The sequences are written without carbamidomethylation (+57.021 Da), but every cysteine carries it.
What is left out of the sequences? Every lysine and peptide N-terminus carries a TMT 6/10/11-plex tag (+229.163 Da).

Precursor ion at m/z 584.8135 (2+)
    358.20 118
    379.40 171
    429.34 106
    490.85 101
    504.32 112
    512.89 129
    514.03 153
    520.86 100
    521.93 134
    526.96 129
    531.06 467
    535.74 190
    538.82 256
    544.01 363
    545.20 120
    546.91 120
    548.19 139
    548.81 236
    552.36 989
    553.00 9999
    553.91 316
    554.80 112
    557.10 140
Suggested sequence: QVTTM(ox)TSR
Reliability: possible, 60%
Measured neutral mass: 1167.612 Da

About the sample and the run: Species: Pelagomonas calceolata. Experimental condition: strain: CCMP1756; material: cells; medium: Aquil synthetic seawater; mixed conditions: iron replete, deplete and resupply at high and low light, day and night, plus pooled reference; fraction: 4. Enzymatic digestion was performed using trypsin. The instrument in this experiment was LTQ Orbitrap Velos; ions were fragmented by CID. Fragments were measured at unit resolution, so match them within 0.5 m/z.